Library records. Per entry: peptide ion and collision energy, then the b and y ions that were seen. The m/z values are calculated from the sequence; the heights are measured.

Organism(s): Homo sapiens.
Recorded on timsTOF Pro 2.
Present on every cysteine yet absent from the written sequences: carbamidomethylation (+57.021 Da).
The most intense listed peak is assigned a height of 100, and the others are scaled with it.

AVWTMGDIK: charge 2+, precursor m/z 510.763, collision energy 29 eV
260.20 82 y(2)
357.19 25 b(3)
664.33 24 y(6)
850.41 100 y(7)
949.48 35 y(8)

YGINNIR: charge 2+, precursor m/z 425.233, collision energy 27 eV
221.09 14 b(2)
402.25 22 y(3)
516.29 60 y(4)
629.37 20 y(5)
686.39 100 y(6)

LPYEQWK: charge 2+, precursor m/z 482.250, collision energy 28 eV
461.25 100 y(3)
590.29 67 y(4)
753.36 77 y(5)
817.39 75 b(6)
850.41 75 y(6)

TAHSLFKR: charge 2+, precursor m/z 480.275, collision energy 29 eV
303.21 81 y(2)
310.15 76 b(3)
397.18 94 b(4)
450.28 86 y(3)
510.27 65 b(5)
563.37 74 y(4)
650.40 90 y(5)
785.43 100 b(7)
787.46 71 y(6)
858.49 7 y(7)

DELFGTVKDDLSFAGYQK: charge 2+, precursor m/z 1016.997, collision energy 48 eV
562.25 41 b(5)
566.29 72 y(5)
800.39 100 y(7)
1028.50 72 y(9)
1370.70 32 y(12)

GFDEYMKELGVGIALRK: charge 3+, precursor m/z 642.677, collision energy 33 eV
329.22 100 y(6)^2
378.76 41 y(7)^2
416.30 50 y(3)
449.17 60 b(4)
487.34 49 y(4)
592.38 62 y(11)^2
600.42 70 y(5)
657.44 10 y(6)
657.90 81 y(12)^2
739.43 59 y(13)^2
803.95 76 y(14)^2
813.53 25 y(8)
861.47 65 y(15)^2
890.46 45 b(16)^2
926.61 93 y(9)
1000.41 58 b(8)
1113.49 47 b(9)
1170.51 36 b(10)
1183.75 83 y(11)

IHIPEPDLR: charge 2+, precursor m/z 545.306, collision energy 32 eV
251.15 81 b(2)
288.20 41 y(2)
364.23 41 b(3)
500.28 43 y(4)
629.33 36 y(5)
726.38 100 y(6)
802.41 41 b(7)
839.46 32 y(7)
976.52 39 y(8)

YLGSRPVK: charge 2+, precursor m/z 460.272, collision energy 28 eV
277.15 14 b(2)
499.34 4 y(4)
577.31 8 b(5)
586.37 7 y(5)
643.39 100 y(6)
756.47 21 y(7)
773.43 8 b(7)

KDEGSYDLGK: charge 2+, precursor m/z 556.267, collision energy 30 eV
317.22 79 y(3)
517.23 89 b(5)
680.29 7 b(6)
795.32 46 b(7)
868.40 69 y(8)
908.40 100 b(8)
965.42 48 b(9)
983.43 67 y(9)

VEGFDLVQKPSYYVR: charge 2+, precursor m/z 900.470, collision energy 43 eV
433.21 44 b(4)
548.24 100 b(5)
661.32 59 b(6)
760.39 82 b(7)
784.40 47 y(6)
888.45 81 b(8)
912.49 90 y(7)
1040.55 88 y(8)
1139.62 51 y(9)
1252.70 58 y(10)
1367.73 43 y(11)

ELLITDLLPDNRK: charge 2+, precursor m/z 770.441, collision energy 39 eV
356.22 67 b(3)
629.34 94 y(5)
855.50 70 y(7)
970.53 100 y(8)
1071.58 98 y(9)
1184.66 92 y(10)

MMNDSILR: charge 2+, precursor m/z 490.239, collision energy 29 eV
263.09 84 b(2)
401.29 77 y(3)
488.32 12 y(4)
492.16 62 b(4)
603.35 65 y(5)
717.39 100 y(6)
848.43 69 y(7)

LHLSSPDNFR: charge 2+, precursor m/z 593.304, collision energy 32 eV
251.15 29 b(2)
436.23 50 y(3)
538.30 25 b(5)
551.26 35 y(4)
648.31 28 y(5)
735.34 32 y(6)
822.37 100 y(7)
935.46 44 y(8)
1072.52 36 y(9)

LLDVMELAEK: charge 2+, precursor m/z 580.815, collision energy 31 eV
347.19 51 y(3)
441.27 43 b(4)
589.32 53 y(5)
720.36 28 y(6)
819.43 52 y(7)
934.46 100 y(8)
1047.54 54 y(9)